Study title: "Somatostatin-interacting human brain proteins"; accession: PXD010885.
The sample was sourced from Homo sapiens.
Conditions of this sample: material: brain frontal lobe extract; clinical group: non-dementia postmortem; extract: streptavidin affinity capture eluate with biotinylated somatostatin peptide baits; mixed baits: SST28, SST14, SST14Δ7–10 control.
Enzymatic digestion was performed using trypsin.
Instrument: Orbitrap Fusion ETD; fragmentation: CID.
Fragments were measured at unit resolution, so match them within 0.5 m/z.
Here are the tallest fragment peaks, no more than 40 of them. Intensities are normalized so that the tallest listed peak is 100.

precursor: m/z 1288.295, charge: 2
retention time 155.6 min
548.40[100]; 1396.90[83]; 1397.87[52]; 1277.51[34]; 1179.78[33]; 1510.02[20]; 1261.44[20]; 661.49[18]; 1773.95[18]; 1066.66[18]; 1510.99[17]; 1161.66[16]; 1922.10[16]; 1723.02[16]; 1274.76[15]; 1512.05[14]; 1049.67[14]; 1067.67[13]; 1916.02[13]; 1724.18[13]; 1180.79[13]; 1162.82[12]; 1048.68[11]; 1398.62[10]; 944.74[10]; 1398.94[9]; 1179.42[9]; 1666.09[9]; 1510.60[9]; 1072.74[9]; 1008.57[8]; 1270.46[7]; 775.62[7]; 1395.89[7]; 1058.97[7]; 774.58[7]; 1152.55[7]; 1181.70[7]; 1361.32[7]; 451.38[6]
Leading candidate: LLGGVTIAQGGVLPNIQAVLLPK[iTRAQ8plex]
Certainty: confident, 99%
Modifications: an iTRAQ 8-plex tag on K23
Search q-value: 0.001
Order not shown by the fragments: L1-I7, A8-Q9, G11-V12, P14-I16, A18-V19
Assignments: 451.38 is y1; 548.40 is y2; 661.49 is y3; 774.58 is y4; 944.74 is y6; 1048.68 is b12-H2O; 1049.67 is b12-NH3; 1066.66 is b12; 1067.67 is b12 M+1; 1072.74 is y7; 1161.66 is b13-H2O; 1162.82 is b13-H2O M+1; 1179.78 is b13; 1180.79 is b13 M+1; 1396.90 is y10; 1397.87 is y10 M+1; 1510.02 is y11; 1666.09 is y13; 1723.02 is y14; 1724.18 is y14 M+1; 1922.10 is y16